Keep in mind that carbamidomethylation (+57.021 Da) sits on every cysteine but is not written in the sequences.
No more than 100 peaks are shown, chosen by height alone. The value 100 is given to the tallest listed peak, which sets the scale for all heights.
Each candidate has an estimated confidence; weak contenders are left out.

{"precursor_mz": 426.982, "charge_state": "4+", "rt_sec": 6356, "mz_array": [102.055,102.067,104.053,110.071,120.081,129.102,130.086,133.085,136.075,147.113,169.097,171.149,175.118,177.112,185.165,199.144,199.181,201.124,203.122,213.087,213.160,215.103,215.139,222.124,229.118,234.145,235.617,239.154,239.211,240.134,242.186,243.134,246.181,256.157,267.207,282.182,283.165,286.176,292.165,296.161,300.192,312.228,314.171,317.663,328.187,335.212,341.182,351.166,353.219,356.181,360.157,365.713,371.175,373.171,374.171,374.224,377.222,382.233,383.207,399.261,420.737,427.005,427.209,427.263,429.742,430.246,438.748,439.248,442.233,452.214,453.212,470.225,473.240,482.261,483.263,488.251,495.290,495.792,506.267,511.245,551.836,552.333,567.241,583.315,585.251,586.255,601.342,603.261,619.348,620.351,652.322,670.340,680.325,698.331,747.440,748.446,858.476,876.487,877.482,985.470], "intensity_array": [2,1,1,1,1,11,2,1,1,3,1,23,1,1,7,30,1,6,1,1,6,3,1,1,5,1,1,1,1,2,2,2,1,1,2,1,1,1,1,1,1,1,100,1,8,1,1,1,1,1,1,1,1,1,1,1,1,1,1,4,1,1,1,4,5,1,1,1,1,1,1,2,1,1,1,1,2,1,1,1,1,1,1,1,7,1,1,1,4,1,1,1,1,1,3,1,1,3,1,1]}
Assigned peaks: 147.113 y1 +K | 246.181 y2 +V | 377.222 y3 +M | 506.267 y4 +E | 619.348 y5 +L | 747.440 y6 +K | 374.224 y6++ | 876.487 y7 +E | 438.748 y7++ | 495.290 y8++ +I | 551.836 y9++ +L | 603.261 b5 | 129.102 y1-H2O | 130.086 y1-NH3 | 488.251 y4-H2O | 601.342 y5-H2O | 365.713 y6-NH3++ | 858.476 y7-H2O | 429.742 y7-H2O++ | 213.087 b2-H2O | 341.182 b3-H2O | 470.225 b4-H2O | 235.617 b4-H2O++ | 585.251 b5-H2O | 698.331 b6-H2O | 102.055 a1 | 104.053 M immonium | 430.246 y7-H2O++ iso1 | 439.248 y7++ iso1 | 495.792 y8++ iso1 | 552.333 y9++ iso1 | 586.255 b5-H2O iso1 | 620.351 y5 iso1 | 748.446 y6 iso1
Sequence: ETKEDLIEKLEMVK 0.99
Calculated mass: 1703.9015 Da | Intensity explained: 21% | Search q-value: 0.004 | Protein match: D-lactate dehydrogenase [cytochrome] 1, mitochondrial (DLD1, P32891) | Residues: 68-81

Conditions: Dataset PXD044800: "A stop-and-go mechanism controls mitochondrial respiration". The sample originates from Saccharomyces cerevisiae. Sample conditions: material: mitochondria. Enzymatic digestion was performed using trypsin. The mass spectrometer used for acquisition was Orbitrap Exploris 480.